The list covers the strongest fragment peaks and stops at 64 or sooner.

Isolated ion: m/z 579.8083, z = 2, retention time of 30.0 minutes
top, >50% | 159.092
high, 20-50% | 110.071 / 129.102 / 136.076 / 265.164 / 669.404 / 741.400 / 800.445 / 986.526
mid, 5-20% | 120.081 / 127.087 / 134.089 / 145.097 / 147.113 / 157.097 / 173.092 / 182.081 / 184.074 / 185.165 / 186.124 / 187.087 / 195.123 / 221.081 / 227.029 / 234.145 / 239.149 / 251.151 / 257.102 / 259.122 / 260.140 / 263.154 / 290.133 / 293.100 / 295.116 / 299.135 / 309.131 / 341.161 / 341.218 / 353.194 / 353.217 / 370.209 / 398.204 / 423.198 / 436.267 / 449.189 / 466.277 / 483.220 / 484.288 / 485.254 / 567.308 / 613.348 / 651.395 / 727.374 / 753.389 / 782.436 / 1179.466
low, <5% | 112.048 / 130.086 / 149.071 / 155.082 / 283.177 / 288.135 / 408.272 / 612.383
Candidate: ATWMGKIHSK
Match probability: 99%
Mods: none | Formula: C52H83N15O13S | Precursor error: +0.4 ppm | Share of listed intensity explained: 56% | Bonds covered: 7 of 9 | From protein: Xaa-Pro dipeptidase (PEPD, P12955) | Position in protein: 105-114 | Protein's organism: Homo sapiens | Residues whose order the peaks leave open: A1-T2, I7-H8
Peak labels: 159.092 immonium W; 800.445 y7; 129.102 y1-H2O; 669.404 y6; 110.071 immonium H; 986.526 y8; 145.097 a2; 341.161 b3-H2O; 234.145 y2; 353.194 y3-H2O; 173.092 b2; 484.288 y4; 260.140 internal TW-CO; 436.267 internal GKIH; 147.113 y1; 251.151 internal IH; 782.436 y7-H2O; 186.124 internal GK; 651.395 y6-H2O; 466.277 y4-H2O; 485.254 y8-NH3(2+); 130.086 y1-NH3; 155.082 b2-H2O; 612.383 y5; 288.135 internal TW

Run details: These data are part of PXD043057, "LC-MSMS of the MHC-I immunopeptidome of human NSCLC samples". The sample under study is from Homo sapiens. These peptides were analyzed without prior protease digestion. Mass spectrometer used: orbitrap.